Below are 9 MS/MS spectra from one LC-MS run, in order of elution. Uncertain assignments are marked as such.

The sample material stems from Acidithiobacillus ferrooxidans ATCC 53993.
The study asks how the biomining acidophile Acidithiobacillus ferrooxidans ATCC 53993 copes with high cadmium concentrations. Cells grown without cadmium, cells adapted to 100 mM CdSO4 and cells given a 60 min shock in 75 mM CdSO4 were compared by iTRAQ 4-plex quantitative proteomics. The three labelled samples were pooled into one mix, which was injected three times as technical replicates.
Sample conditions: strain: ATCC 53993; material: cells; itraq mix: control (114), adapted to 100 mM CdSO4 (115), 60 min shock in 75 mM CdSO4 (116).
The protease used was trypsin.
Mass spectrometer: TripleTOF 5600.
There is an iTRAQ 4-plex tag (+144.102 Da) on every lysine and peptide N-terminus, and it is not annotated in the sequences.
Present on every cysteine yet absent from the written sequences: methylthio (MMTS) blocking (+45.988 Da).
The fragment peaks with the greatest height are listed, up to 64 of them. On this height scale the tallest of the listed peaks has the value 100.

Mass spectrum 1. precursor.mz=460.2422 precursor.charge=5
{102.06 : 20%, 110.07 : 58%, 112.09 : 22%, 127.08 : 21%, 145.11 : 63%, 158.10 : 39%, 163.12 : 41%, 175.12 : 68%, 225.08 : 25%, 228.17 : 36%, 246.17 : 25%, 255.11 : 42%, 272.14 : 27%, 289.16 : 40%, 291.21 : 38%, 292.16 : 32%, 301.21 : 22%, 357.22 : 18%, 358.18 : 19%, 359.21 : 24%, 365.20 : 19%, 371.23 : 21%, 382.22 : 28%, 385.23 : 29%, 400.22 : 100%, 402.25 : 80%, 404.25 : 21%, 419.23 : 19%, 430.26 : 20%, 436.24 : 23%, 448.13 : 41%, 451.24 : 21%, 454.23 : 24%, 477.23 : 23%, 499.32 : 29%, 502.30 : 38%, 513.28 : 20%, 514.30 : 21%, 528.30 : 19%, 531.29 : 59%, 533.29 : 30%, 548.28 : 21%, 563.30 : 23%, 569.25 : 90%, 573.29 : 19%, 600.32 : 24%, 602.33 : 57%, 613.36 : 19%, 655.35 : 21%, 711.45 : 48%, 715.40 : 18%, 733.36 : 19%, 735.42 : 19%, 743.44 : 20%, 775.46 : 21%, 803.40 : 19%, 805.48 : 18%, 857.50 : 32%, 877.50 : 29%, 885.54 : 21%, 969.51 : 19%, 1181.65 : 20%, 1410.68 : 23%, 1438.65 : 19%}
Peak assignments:
y1 +R 175.12
y2 +N 289.16
y3 +I 402.25
y4 +E 531.29
y5 +A 602.33
y6 +I 715.40
b3 +HGD 454.23
b4 +D 569.25
y4-H2O 513.28
immonium H 110.07
Sequence: HGDDLRNTKQEIAEINR
Conf.: 95%
Monoisotopic mass: 2296.2127 Da
Intensity explained: 26%
Backbone bonds with an ion: 8 of 16
Neutral mass: 2296.175 Da

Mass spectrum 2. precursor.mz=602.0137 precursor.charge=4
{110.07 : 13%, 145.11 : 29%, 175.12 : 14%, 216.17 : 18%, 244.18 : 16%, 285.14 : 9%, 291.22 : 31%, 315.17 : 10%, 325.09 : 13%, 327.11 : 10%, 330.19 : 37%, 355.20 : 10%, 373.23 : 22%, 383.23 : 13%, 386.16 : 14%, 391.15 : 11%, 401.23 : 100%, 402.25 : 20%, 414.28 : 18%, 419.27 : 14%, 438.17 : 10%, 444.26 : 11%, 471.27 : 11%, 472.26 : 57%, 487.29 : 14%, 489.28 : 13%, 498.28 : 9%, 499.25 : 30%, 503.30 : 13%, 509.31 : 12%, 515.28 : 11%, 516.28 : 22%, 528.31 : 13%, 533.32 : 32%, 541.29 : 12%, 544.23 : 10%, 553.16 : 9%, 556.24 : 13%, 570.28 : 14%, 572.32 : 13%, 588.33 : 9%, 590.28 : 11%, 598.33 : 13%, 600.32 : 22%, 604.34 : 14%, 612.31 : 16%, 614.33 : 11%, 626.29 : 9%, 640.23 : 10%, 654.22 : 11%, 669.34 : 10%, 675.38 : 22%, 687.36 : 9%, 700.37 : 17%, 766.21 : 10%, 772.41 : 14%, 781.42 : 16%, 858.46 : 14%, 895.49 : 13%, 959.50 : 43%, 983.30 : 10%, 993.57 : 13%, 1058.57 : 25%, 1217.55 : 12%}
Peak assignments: no assignments
Sequence: not identified
Neutral mass: 2404.026 Da

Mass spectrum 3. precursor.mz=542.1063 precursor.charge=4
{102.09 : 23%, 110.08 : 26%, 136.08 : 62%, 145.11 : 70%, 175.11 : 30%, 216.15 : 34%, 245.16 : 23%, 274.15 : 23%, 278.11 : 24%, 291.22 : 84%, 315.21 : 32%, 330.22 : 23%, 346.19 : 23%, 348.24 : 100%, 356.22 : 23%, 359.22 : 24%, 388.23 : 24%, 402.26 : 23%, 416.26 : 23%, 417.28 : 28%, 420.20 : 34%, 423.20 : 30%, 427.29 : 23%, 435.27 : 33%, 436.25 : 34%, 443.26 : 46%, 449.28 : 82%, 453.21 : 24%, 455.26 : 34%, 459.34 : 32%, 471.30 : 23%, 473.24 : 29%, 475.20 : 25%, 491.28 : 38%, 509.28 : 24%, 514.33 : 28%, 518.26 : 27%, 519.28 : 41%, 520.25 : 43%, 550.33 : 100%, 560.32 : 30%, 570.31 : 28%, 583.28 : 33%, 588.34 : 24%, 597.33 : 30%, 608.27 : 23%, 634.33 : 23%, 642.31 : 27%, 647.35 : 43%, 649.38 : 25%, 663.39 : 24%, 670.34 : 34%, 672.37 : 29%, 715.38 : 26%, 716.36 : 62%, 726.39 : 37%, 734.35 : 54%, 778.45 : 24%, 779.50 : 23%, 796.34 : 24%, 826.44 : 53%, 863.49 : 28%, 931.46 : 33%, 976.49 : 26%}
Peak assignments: no assignments
Sequence: no confident match
Neutral mass: 2164.396 Da

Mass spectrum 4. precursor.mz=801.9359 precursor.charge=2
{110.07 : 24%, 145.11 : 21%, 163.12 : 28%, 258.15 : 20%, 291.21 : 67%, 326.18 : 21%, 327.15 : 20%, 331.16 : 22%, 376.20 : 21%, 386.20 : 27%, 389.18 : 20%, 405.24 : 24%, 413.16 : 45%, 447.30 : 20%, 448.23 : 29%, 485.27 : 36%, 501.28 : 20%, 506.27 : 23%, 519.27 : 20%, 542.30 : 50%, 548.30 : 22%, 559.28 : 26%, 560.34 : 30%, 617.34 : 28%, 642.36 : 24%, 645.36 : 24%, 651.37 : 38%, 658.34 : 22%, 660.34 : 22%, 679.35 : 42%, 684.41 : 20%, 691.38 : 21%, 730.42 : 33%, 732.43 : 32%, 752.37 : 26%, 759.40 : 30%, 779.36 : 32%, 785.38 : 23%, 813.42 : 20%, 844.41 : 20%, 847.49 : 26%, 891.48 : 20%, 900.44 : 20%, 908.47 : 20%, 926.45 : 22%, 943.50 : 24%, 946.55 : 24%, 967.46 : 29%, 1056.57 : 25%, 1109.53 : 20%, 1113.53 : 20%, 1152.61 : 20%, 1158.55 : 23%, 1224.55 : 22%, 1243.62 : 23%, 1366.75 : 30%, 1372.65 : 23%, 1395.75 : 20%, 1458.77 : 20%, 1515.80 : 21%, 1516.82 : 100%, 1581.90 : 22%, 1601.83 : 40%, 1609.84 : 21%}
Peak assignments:
y9 943.50
y10 +L 1056.57
b3 +ATM 448.23
Sequence: ATMVLVDAALPAMR
Conf.: 40%
Neutral mass: 1601.857 Da

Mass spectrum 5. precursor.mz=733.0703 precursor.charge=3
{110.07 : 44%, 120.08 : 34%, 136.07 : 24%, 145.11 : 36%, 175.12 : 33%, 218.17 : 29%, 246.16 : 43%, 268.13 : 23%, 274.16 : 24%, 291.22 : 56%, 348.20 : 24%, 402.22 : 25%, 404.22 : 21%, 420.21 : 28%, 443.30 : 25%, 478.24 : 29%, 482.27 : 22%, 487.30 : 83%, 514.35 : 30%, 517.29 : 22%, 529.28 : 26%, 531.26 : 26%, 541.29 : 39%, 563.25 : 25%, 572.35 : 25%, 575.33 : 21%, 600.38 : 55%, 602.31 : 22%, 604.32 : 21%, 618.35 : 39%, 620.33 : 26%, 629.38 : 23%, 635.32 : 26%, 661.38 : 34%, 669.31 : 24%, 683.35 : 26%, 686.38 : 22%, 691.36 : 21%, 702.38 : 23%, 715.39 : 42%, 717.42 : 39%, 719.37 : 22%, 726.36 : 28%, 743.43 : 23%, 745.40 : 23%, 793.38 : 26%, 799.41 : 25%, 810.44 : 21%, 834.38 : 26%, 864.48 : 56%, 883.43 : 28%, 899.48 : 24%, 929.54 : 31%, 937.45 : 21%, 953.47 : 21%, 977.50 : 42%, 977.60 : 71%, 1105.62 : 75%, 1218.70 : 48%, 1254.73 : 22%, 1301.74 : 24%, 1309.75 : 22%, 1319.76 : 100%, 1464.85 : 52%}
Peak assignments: no assignments
Sequence: no peptide assigned
Neutral mass: 2196.189 Da

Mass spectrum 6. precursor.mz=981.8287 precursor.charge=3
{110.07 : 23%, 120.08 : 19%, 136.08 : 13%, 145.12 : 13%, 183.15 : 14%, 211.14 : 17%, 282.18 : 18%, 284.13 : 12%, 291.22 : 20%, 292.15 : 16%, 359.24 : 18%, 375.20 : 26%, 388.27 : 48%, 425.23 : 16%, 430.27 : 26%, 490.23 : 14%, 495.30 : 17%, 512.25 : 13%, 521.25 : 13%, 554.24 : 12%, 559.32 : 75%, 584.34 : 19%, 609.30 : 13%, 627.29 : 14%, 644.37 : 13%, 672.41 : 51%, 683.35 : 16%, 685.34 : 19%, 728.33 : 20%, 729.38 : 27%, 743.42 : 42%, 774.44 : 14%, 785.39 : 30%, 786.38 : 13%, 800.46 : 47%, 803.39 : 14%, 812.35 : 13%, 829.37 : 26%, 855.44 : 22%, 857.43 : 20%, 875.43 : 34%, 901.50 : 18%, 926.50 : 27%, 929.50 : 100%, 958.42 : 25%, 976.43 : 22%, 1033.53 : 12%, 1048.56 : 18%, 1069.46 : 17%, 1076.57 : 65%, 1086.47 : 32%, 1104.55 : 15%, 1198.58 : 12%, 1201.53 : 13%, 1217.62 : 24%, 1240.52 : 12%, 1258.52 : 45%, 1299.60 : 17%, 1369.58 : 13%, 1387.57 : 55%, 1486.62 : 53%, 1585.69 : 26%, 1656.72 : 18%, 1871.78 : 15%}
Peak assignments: no assignments
Sequence: no reliable match
Neutral mass: 2942.464 Da

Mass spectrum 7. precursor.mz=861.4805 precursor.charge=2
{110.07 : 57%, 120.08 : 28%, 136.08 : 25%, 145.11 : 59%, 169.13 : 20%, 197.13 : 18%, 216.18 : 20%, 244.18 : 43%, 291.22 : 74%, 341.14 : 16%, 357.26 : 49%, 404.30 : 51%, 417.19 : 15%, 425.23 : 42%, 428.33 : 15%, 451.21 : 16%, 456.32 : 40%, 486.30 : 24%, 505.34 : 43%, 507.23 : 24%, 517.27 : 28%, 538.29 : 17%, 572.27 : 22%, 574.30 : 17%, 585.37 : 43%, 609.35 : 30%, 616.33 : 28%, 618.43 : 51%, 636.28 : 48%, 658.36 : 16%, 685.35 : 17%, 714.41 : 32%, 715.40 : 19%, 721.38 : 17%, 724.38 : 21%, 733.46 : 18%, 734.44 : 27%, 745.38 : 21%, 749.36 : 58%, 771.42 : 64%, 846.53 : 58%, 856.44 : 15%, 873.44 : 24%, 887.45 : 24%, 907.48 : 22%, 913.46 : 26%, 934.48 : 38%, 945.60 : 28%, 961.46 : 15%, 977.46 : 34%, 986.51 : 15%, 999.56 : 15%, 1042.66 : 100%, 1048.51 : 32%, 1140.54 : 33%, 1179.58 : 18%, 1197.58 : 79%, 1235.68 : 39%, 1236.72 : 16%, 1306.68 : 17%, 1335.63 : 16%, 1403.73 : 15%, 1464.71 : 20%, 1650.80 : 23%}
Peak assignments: no assignments
Sequence: unidentified
Neutral mass: 1720.946 Da

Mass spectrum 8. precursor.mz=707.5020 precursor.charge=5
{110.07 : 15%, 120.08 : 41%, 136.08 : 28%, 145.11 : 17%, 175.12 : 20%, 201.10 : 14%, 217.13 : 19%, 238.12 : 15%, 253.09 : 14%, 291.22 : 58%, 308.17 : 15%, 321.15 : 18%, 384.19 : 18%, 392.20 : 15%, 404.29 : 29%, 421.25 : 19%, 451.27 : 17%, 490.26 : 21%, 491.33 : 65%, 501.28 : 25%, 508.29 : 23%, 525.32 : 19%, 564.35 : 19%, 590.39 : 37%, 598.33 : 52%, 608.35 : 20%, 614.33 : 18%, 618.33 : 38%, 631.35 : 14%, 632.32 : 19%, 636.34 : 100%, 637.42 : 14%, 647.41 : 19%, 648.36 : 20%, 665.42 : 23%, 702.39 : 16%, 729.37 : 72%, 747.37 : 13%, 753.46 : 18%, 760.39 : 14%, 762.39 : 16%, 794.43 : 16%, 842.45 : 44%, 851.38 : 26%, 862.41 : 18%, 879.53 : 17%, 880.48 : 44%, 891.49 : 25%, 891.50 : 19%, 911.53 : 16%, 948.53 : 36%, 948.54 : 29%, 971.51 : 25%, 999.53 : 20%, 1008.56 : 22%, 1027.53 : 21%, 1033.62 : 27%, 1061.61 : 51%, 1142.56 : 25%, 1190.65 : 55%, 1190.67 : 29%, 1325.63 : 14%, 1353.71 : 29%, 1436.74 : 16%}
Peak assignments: no assignments
Sequence: unassigned
Neutral mass: 3532.474 Da

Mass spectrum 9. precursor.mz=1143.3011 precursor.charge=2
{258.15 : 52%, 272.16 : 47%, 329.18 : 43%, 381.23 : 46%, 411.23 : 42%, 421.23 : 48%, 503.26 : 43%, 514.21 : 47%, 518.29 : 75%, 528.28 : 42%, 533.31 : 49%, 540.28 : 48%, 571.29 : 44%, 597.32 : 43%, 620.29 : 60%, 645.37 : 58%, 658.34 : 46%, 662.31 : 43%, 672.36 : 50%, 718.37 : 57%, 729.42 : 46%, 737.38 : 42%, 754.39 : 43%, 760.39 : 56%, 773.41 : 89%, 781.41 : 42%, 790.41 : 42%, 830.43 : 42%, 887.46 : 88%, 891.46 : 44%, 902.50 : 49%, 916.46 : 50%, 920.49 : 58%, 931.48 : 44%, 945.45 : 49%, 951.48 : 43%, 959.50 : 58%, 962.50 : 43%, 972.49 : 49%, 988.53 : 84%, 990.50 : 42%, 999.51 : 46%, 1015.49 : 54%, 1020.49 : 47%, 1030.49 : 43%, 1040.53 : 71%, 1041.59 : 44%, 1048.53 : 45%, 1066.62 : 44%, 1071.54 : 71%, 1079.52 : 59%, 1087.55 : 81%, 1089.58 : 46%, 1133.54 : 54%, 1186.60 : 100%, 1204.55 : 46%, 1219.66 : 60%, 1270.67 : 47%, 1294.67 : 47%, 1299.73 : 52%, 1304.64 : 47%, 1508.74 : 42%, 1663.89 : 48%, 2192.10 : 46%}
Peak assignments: no assignments
Sequence: unassigned
Neutral mass: 2284.588 Da